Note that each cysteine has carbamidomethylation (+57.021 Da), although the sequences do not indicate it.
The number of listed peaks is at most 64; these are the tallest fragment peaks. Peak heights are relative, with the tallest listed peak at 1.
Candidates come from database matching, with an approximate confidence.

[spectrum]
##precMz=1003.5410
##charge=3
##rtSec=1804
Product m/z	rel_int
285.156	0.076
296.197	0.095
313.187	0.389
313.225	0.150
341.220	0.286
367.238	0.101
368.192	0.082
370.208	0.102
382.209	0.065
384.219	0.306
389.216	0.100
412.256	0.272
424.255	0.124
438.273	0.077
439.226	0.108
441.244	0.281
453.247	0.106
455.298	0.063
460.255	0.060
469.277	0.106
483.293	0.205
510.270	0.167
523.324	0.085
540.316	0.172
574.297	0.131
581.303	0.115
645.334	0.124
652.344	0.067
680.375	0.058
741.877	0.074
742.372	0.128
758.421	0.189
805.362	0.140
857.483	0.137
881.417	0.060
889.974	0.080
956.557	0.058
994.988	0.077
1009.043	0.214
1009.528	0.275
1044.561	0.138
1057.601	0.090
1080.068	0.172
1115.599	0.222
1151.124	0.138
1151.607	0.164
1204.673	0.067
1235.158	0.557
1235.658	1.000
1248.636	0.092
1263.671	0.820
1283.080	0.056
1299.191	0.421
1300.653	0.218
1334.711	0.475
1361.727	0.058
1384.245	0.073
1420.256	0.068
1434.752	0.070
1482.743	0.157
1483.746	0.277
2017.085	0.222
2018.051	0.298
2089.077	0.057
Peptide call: AVAVAAGPAAAAAPVEEKTEFTVVLANAGANK
Posterior probability: 0.99
PTMs: none
Monoisotopic mass: 3007.5978 Da
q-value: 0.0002
Protein match: Large ribosomal subunit protein bL12 (rplL, Q1D7U4)
Protein's organism: Myxococcus xanthus
Precursor neutral mass: 3007.601 Da
Termini: one end was not made by the enzyme
Residues the ladder does not order: A1-A3, P8-A9, P14-K18, T19-E20, G29-K32
Labelled peaks: 285.156 (internal-AAAA), 313.187 (internal-AVAA), 313.225 (a4), 341.220 (b4), 370.208 (internal-LANA), 382.209 (internal-PAAAA), 389.216 (y4), 412.256 (b5), 453.247 (internal-PAAAAA), 455.298 (a6), 460.255 (y5), 483.293 (b6), 540.316 (b7), 574.297 (y6), 645.334 (y7), 758.421 (y8), 857.483 (y9), 956.557 (y10), 1009.043 (y19 2+), 1044.561 (y20 2+), 1057.601 (y11), 1080.068 (y21 2+), 1115.599 (y22 2+), 1151.124 (y23 2+), 1204.673 (y12), 1235.158 (y25 2+), 1235.658 (y25 2+ M+1), 1263.671 (y26 2+), 1299.191 (y27 2+), 1334.711 (y28 2+), 1384.245 (y29 2+), 1434.752 (y14), 2017.085 (y19)

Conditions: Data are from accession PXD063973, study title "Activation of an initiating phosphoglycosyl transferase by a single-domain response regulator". This sample is of Myxococcus xanthus DK 1622 origin. Enzymatic digestion was performed using trypsin. Fragment spectra were generated by HCD and measured on Orbitrap Exploris 480.